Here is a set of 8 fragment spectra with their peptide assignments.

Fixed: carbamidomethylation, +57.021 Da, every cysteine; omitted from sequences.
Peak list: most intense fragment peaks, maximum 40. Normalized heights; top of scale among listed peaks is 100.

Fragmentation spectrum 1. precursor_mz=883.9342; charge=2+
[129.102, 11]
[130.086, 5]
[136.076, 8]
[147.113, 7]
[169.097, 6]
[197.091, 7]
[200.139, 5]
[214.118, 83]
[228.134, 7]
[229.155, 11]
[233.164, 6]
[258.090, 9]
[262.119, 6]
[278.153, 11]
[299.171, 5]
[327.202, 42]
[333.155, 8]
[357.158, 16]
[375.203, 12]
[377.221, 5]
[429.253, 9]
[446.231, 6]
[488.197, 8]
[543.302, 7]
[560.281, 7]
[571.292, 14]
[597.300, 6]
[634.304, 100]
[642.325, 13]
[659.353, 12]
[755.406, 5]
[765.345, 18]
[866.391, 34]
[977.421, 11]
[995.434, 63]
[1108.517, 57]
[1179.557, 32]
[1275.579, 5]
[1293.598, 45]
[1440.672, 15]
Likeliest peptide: VNLFNAIETMPCVMK [confident]
PTMs: only the fixed ones | Theoretical neutral mass: 1765.8565 Da | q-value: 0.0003 | Residues the ladder does not order: V1-N2, P11-C12
Fragment assignments: 147.11 (y1); 278.15 (y2); 377.22 (y3); 634.30 (y5); 765.35 (y6); 866.39 (y7); 995.43 (y8); 1108.52 (y9); 1179.56 (y10); 1293.60 (y11); 1440.67 (y12); 214.12 (b2); 327.20 (b3); 659.35 (b6); 129.10 (y1-H2O); 130.09 (y1-NH3); 977.42 (y8-H2O); 1275.58 (y11-H2O); 197.09 (b2-NH3); 571.29 (b5-NH3); 642.33 (b6-NH3); 755.41 (b7-NH3); 200.14 (int. NL-CO); 228.13 (int. NL); 258.09 (int. PC); 262.12 (int. FN); 299.17 (int. NAI); 333.16 (int. FNA); 357.16 (int. PCV); 375.20 (int. NLF); 488.20 (int. MPCV)

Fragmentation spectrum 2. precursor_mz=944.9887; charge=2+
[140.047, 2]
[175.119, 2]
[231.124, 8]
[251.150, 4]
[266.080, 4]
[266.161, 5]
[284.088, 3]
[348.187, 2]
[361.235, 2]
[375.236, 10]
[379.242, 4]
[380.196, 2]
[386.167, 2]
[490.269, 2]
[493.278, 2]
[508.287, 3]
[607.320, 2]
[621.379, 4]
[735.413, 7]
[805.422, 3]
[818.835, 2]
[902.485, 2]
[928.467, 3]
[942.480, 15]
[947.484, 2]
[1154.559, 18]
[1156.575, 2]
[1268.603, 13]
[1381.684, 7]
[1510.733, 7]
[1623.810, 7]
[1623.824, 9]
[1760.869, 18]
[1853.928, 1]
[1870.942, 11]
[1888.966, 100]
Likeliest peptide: KHLEINPDHAIMDSLR [confident]
PTMs: none | Theoretical neutral mass: 1887.9625 Da | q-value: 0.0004 | Residues the ladder does not order: P7-D8, A10-D13, S14-L15
Fragment assignments: 175.12 (y1); 375.24 (y3); 805.42 (y7); 942.48 (y8); 1154.56 (y10); 1268.60 (y11); 1381.68 (y12); 1510.73 (y13); 1623.81 (y14); 1760.87 (y15); 266.16 (b2); 379.24 (b3); 508.29 (b4); 621.38 (b5); 735.41 (b6); 947.48 (b8); 361.24 (b3-H2O); 1888.97 (p); 251.15 (int. HL); 493.28 (int. HLEI)

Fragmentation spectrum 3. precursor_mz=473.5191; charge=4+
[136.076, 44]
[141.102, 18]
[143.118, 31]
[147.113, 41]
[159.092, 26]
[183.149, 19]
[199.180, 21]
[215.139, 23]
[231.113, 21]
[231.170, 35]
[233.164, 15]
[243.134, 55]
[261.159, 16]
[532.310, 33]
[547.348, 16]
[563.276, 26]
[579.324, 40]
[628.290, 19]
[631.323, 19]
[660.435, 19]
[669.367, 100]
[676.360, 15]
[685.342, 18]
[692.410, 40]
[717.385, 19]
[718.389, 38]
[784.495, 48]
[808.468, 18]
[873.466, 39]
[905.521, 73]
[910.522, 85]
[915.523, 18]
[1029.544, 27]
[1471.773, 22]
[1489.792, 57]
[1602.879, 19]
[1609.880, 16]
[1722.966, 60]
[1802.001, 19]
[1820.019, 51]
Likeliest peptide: APIRPDLVNFVHSNIAK [fairly confident]
PTMs: none | Theoretical neutral mass: 1890.0476 Da | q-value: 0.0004 | Residues the ladder does not order: R4-V8, N9-V11, S13-A16
Fragment assignments: 147.11 (y1); 532.31 (y5); 669.37 (y6); 1029.54 (y9); 1609.88 (y14); 1722.97 (y15); 1820.02 (y16); 718.39 (y13-H2O++); 1802.00 (y16-H2O); 141.10 (a2); 579.32 (int. PIRPD); 692.41 (int. PIRPDL)

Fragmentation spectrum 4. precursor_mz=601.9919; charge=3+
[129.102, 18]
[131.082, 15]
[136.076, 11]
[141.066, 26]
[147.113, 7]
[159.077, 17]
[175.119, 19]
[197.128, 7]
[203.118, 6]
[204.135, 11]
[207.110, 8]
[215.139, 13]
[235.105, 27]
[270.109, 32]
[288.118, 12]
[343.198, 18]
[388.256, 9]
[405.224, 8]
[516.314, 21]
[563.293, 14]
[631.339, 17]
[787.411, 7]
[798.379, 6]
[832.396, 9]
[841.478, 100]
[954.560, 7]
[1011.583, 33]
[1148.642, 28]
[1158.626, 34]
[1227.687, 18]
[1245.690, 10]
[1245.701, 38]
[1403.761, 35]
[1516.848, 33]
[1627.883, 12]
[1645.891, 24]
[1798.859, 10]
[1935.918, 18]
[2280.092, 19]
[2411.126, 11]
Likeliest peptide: GTEISAPHGIPLDLLDR [confident]
PTMs: none | Theoretical neutral mass: 1802.9527 Da | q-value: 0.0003 | Residues the ladder does not order: G1-T2, S5-A6, P11-L12, L14-D16
Fragment assignments: 175.12 (y1); 516.31 (y4); 631.34 (y5); 841.48 (y7); 954.56 (y8); 1011.58 (y9); 1148.64 (y10); 1245.69 (y11); 1403.76 (y13); 1516.85 (y14); 1645.89 (y15); 159.08 (b2); 288.12 (b3); 1227.69 (y11-H2O); 1627.88 (y15-H2O); 141.07 (b2-H2O); 270.11 (b3-H2O); 832.40 (b9-H2O); 131.08 (a2); 405.22 (int. PHGI)

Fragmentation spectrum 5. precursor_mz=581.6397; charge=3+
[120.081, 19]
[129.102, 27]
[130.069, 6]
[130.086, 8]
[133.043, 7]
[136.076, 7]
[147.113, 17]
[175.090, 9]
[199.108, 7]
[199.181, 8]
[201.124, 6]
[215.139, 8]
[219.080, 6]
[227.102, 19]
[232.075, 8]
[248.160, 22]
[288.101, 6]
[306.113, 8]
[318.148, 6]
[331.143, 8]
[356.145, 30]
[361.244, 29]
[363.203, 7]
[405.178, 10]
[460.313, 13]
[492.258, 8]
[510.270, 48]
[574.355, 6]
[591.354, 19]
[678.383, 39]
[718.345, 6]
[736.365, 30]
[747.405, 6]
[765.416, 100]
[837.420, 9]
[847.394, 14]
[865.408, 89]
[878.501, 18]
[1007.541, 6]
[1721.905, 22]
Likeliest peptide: KSFFPEEISSMVLTK [confident]
PTMs: none | Theoretical neutral mass: 1741.8961 Da | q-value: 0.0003 | Residues the ladder does not order: K1-F3, P5-E6
Fragment assignments: 147.11 (y1); 248.16 (y2); 361.24 (y3); 460.31 (y4); 591.35 (y5); 678.38 (y6); 765.42 (y7); 878.50 (y8); 1007.54 (y9); 363.20 (b3); 510.27 (b4); 736.37 (b6); 865.41 (b7); 129.10 (y1-H2O); 130.09 (y1-NH3); 747.41 (y7-H2O); 199.11 (b2-NH3); 492.26 (b4-H2O); 847.39 (b7-H2O); 201.12 (int. IS); 215.14 (int. LT); 219.08 (int. SM); 227.10 (int. PE); 288.10 (int. SSM-H2O); 306.11 (int. SSM); 318.15 (int. SMV); 356.15 (int. PEE); 405.18 (int. SSMV); 120.08 (immonium F)

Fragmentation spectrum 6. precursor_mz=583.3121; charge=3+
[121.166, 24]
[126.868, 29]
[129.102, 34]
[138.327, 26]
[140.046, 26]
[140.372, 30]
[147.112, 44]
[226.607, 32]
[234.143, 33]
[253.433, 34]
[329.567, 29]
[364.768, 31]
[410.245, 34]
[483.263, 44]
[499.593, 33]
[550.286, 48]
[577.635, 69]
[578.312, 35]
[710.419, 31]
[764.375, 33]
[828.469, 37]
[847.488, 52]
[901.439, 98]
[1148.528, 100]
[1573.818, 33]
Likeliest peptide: RALAVAQHHDAVSGTSK [fairly confident]
PTMs: none | Theoretical neutral mass: 1746.9125 Da | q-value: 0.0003 | Residues the ladder does not order: R1-Q7, V12-T15
Fragment assignments: 147.11 (y1); 234.14 (y2); 578.31 (y6); 764.38 (y8); 901.44 (y9); 710.42 (b7); 847.49 (b8); 550.29 (b10++); 129.10 (y1-H2O); 1148.53 (y11-H2O); 1573.82 (y16-H2O); 577.64 (p-NH3+++)

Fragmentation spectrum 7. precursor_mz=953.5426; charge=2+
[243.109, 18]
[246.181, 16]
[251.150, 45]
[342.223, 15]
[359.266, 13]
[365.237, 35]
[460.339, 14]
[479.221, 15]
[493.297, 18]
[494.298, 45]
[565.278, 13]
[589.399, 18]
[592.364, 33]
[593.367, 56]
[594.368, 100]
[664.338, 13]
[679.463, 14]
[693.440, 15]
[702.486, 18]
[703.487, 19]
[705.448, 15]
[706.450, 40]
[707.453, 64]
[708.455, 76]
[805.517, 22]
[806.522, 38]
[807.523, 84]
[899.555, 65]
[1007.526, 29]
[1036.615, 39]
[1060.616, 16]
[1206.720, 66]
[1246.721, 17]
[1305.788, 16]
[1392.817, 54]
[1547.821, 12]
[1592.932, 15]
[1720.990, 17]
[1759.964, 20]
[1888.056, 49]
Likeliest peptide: ANGATVSVGIHPSKVEIVK [confident]
PTMs: none | Theoretical neutral mass: 1905.0684 Da | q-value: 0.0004 | Residues the ladder does not order: A1-N2, T5-V6, G9-I10, P12-E16
Fragment assignments: 246.18 (y2); 359.27 (y3); 899.56 (y8); 1036.62 (y9); 1206.72 (y11); 1305.79 (y12); 1392.82 (y13); 1592.93 (y15); 1720.99 (y17); 243.11 (b3); 1007.53 (b11); 1547.82 (b16); 1759.96 (b18)

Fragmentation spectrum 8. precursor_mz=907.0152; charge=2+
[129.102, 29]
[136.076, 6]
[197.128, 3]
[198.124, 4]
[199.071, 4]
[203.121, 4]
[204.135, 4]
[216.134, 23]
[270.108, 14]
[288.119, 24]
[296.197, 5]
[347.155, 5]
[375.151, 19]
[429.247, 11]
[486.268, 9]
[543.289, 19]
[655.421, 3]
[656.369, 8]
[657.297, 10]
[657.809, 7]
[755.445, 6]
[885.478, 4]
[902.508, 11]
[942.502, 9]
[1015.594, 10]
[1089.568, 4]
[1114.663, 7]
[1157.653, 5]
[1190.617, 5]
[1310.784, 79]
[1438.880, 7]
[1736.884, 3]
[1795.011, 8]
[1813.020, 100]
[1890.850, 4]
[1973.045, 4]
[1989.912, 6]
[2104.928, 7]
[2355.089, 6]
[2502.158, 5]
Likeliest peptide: (ac)-SSASKPVVIFVLGGPGAGK [confident]
PTMs: acetylation on the N-terminus | Theoretical neutral mass: 1812.0145 Da | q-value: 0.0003 | Residues the ladder does not order: S1-A3, P6-V7, P15-A17, G18-K19
Fragment assignments: 204.14 (y2); 429.25 (y5); 486.27 (y6); 543.29 (y7); 656.37 (y8); 755.45 (y9); 902.51 (y10); 1015.59 (y11); 1114.66 (y12); 1310.78 (y14); 1438.88 (y15); 288.12 (b3); 375.15 (b4); 1157.65 (b11); 129.10 (y1-H2O); 885.48 (y10-NH3); 199.07 (b2-H2O); 270.11 (b3-H2O); 347.16 (a4); 1813.02 (p); 197.13 (int. PV); 198.12 (int. SK-H2O); 216.13 (int. SK); 296.20 (int. PVV); 655.42 (int. PVVIFV)

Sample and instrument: The specimen is from Nematostella vectensis. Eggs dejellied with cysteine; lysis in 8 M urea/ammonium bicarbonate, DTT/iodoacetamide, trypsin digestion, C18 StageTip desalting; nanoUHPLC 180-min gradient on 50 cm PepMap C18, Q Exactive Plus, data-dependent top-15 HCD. The peptides come from proteins digested with trypsin. Processing: isotope clusters collapsed and converted to charge 1; other peaks left as measured.